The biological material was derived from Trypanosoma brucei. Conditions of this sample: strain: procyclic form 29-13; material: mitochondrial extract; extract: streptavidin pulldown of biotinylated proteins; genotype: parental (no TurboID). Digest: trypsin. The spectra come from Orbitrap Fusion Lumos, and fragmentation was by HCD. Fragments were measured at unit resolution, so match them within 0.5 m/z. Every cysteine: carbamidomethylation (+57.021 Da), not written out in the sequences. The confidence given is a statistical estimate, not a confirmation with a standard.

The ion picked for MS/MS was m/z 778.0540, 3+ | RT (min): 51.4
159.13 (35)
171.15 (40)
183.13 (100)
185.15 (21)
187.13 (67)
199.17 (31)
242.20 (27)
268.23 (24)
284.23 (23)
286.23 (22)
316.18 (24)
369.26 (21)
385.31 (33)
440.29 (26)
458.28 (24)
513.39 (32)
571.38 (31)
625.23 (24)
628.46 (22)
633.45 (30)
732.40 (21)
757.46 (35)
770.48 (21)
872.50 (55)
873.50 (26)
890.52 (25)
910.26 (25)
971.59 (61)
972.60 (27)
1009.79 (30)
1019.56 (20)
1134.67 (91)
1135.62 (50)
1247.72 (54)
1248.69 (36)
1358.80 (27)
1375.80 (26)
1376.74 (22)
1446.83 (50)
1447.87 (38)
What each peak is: 183.13 (b2-18), 1134.67 (y9), 971.59 (y8), 872.50 (y7), 1247.72 (y10), 1446.83 (y12), 1135.62 (y9 isotope), 1447.87 (y12 isotope), 1248.69 (y10 isotope), 757.46 (y6), 385.31 (y3), 513.39 (y4), 972.60 (y8 isotope), 1358.80 (y11-17), 1375.80 (y11), 873.50 (y7 isotope), 910.26 (y16^2), 316.18 (b3), 284.23 (y2), 1376.74 (y11 isotope), 628.46 (y5)
Putative peptide: [Acetyl]-SADPTSTALAQLYVDEDKTHK
Assignment confidence: 99%
Modified residues: acetylation on the N-terminus | Formula: C100H158N26O38 | Monoisotopic mass: 2331.1230 Da | Bonds covered: 13 of 20 | From protein: Uncharacterized protein (Tb11.01.6510, Q381U7) | Location: 2-22 | Organism: Trypanosoma brucei | Order taken from the database: S1-D3, P4-T5, S6-L9, H20-K21